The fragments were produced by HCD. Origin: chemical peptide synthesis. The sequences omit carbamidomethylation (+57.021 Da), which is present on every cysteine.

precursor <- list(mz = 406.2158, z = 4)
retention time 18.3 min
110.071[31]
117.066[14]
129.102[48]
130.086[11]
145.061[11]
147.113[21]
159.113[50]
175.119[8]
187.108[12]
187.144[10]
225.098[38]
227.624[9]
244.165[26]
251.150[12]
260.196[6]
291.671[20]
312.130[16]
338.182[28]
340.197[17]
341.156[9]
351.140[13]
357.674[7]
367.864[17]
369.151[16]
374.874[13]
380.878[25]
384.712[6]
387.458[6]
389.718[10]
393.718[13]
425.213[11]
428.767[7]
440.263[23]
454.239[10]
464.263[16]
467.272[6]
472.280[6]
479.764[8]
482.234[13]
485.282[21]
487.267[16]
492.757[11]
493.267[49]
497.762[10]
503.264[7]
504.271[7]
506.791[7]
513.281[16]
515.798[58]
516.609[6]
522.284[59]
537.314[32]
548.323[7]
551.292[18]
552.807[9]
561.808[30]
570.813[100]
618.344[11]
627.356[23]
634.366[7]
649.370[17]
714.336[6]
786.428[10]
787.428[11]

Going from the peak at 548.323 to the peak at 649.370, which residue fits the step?
The match is threonine (T): gap 101.047, residue mass 101.048.

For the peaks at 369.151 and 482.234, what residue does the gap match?
The peaks are 113.083 apart, matching leucine or isoleucine (L/I) with residue mass 113.084.

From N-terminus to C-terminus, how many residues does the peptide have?
15 residues long.

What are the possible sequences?
GSSHLPGSLHTCKLK
Reliability: 99%
Other candidates: none found

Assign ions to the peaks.
110.07 = imm(H); 117.07 = a2; 129.10 = y1-H2O; 130.09 = y1-NH3; 145.06 = b2; 147.11 = y1; 225.10 = int(SH); 251.15 = int(HL); 260.20 = y2; 312.13 = int(SSH); 338.18 = int(SHL); 341.16 = a4; 351.14 = b4-H2O; 369.15 = b4; 380.88 = y10^3+; 384.71 = y6-H2O^2+; 393.72 = y6^2+; 425.21 = int(SSHL); 454.24 = a5; 464.26 = y12^3+; 482.23 = b5; 493.27 = y13^3+; 503.26 = int(TCKL); 513.28 = y9-H2O^2+; 522.28 = y9^2+; 548.32 = y4; 561.81 = y10-H2O^2+; 570.81 = y10^2+; 618.34 = y11-H2O^2+; 627.36 = y11^2+; 649.37 = y5; 786.43 = y6

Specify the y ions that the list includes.
y1, y2, y4, y5, y6, y9, y10, y11, y12 and y13.

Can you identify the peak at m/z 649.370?
Peak m/z 649.370 -> y5: the last 5 residues (TCKLK), charge 1+.